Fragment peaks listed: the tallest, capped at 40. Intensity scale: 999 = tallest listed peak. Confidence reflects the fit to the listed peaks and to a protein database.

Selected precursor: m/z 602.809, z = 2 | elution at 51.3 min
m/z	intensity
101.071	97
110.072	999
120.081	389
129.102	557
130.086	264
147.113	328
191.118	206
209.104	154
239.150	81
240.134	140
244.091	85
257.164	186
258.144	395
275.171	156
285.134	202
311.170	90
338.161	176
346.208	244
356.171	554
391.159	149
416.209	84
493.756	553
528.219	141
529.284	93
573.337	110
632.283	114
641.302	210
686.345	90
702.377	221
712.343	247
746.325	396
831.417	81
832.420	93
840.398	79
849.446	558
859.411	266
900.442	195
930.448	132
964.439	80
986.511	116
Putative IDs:
1) FAHFENIAQK 0.99
Intensity explained: 83%; Bonds covered: 8 of 9; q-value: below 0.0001; Protein match: Plasminogen binding protein (HCBAA847_1973, A0AAI8QGZ8); Protein positions: 79-88; Organism: Helicobacter cinaedi; Order not fixed by the main ion series: F1-A2
Labelled peaks:
m/z 147.113: y1
m/z 275.171: y2
m/z 346.208: y3
m/z 573.337: y5
m/z 702.377: y6
m/z 849.446: y7
m/z 986.511: y8
m/z 493.756: y8++
m/z 356.171: b3
m/z 632.283: b5
m/z 746.325: b6
m/z 859.411: b7
m/z 930.448: b8
m/z 129.102: y1-H2O
m/z 130.086: y1-NH3
m/z 258.144: y2-NH3
m/z 832.420: y7-NH3
m/z 338.161: b3-H2O
m/z 191.118: a2
m/z 831.417: a7
m/z 209.104: internal AH
m/z 244.091: internal EN
m/z 285.134: internal HF
m/z 391.159: internal FEN
m/z 528.219: internal HFEN
m/z 101.071: imm. Q
m/z 110.072: imm. H
m/z 120.081: imm. F

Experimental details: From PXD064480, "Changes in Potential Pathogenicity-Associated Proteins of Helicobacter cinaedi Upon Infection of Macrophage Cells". The sample derives from Helicobacter cinaedi CCUG 18818 = ATCC BAA-847. Experimental condition: strain: ATCC BAA-847. Digestion enzyme: trypsin. Acquisition was done on Q Exactive HF.